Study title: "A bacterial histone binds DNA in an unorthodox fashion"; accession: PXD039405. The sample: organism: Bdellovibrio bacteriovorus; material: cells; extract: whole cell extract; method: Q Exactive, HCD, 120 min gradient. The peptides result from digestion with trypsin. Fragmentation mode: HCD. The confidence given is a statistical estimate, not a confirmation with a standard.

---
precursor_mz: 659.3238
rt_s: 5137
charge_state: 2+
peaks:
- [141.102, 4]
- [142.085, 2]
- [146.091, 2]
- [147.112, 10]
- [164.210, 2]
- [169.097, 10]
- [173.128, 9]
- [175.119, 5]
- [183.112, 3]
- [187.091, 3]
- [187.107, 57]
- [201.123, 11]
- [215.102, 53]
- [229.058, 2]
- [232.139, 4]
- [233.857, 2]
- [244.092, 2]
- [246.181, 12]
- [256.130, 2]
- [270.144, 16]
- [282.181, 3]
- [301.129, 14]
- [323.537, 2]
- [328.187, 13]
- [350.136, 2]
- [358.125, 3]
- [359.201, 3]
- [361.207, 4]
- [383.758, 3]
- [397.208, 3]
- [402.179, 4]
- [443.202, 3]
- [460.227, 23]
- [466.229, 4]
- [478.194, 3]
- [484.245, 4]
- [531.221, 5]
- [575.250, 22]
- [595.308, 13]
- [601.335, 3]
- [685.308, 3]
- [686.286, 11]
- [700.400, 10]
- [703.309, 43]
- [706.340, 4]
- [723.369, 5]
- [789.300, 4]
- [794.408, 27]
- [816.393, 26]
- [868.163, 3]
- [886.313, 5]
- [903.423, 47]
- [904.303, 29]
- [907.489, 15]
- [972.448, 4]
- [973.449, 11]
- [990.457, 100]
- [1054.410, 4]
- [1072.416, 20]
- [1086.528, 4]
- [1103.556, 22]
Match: DVISSLQDNNGR
Confidence: 99%
Could also be: none in contention
Mods: none
Molecular formula: C52H88N18O22
Precursor mass error: +0.8 ppm
Bond coverage: 9 of 11
Precursor neutral mass: 1316.633 Da
Order not shown by the fragments: D1-V2
Fragment assignments:
mz,ion
175.119,y1+ +R
232.139,y2+ +G
460.227,y4+ +NN
575.250,y5+ +D
703.309,y6+ +Q
816.393,y7+ +L
903.423,y8+ +S
990.457,y9+ +S
215.102,b2+ +DV
328.187,b3+ +I
443.202,y4-NH3+
686.286,y6-NH3+
397.208,b4-H2O+
187.107,a2+
173.128,int IS-CO
183.112,int IS-H2O
201.123,int IS
244.092,int QD
Probably mixed in: YHTEEEDPALAQSFDVK (3+), giving y1+ 147.112, y2+ 246.181, b2+ 301.129, y3+ 361.207, b3+ 402.179, b4+ 531.221, y5+ 595.308, y6+ 723.369, b6+ 789.300, y8+ 907.489, b9+ 1072.416